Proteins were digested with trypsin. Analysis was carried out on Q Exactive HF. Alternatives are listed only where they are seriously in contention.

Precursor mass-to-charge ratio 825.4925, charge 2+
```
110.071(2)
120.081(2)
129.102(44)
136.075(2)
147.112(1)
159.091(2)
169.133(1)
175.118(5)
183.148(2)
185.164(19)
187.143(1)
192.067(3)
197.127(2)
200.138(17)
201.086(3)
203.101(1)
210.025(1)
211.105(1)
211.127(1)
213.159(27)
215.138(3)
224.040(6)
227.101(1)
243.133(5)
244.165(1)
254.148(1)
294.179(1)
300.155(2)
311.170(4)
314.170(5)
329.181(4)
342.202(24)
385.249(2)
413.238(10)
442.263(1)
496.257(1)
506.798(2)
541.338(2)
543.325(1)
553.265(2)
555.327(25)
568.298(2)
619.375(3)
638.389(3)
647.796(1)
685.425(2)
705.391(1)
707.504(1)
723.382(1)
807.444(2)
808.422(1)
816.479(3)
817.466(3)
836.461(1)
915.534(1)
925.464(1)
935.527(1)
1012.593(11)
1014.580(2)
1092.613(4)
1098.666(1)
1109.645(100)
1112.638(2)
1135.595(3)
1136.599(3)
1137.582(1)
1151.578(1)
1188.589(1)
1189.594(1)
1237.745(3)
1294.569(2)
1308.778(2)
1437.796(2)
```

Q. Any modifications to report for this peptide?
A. No, there is none to report.

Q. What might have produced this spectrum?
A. VLEAKPPVMALNIVR
Reliability: 0.99

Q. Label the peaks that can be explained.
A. 175.118 = y1, 685.425 = y6, 816.479 = y7, 915.534 = y8, 1012.593 = y9, 506.798 = y9^2, 1109.645 = y10, 555.327 = y10^2, 1237.745 = y11, 619.375 = y11^2, 1308.778 = y12, 213.159 = b2, 342.202 = b3, 413.238 = b4, 541.338 = b5, 638.389 = b6, 1092.613 = y10-17, 185.164 = a2, 169.133 = PV-28 internal, 197.127 = PV internal, 200.138 = AK internal, 201.086 = EA internal, 215.138 = LE-28 internal, 243.133 = LE internal, 294.179 = PPV internal, 311.170 = EAK-18 internal, 314.170 = LEA internal, 329.181 = EAK internal, 442.263 = LEAK internal, 496.257 = PPVMA internal

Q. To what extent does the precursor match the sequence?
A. The calculated m/z equals 825.4922; accordingly, the error equals +0.4 ppm.

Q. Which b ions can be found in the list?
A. b2, b3, b4, b5 and b6.